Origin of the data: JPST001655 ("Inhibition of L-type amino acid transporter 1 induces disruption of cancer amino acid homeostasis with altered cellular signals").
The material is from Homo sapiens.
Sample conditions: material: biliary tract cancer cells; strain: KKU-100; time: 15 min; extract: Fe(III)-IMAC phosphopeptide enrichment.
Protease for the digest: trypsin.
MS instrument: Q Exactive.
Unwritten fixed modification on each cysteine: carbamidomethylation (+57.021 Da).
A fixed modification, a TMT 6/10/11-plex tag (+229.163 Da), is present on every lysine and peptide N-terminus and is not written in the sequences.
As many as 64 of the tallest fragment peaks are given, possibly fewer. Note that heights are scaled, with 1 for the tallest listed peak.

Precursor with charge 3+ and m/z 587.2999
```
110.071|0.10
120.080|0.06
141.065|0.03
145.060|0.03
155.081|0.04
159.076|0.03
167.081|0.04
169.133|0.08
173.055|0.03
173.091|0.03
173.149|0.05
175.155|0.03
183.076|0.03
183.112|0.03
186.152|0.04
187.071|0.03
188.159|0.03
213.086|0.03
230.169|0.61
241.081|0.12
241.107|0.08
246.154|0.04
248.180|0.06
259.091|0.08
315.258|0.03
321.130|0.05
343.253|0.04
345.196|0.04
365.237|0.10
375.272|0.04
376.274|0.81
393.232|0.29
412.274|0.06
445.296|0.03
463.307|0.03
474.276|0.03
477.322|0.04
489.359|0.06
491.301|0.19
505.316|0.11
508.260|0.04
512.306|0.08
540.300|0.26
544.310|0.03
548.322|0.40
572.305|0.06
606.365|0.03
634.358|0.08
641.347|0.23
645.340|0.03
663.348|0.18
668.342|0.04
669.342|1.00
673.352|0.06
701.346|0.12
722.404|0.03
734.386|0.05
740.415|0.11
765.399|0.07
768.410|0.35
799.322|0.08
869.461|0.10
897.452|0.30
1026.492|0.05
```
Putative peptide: YFEVEEADGN[Deamidated]K 99%
Modifications: deamidation on N10 | Theoretical neutral mass: 1758.8718 Da | Error: +3.5 ppm | Matched intensity: 75% | Cleavages seen: 10 of 10 | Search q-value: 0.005 | Species: Homo sapiens | Neutral mass: 1758.878 Da
Fragment ions: Imm-F at 120.080, internal DG-CO at 145.060, internal AD-CO at 159.076, internal DG at 173.055, internal AD at 187.071, intact tag at 230.169, internal EE-H2O at 241.081, y2^2 at 246.154, internal EE at 259.091, a1 at 365.237, y1 at 376.274, b1 at 393.232, y2-NH3 at 474.276, y2 at 491.301, a2 at 512.306, b2 at 540.300, y3 at 548.322, a3 at 641.347, y4-H2O at 645.340, y4 at 663.348, b3 at 669.342, y5 at 734.386, a4 at 740.415, b4 at 768.410, a5 at 869.461, b5 at 897.452, b6 at 1026.492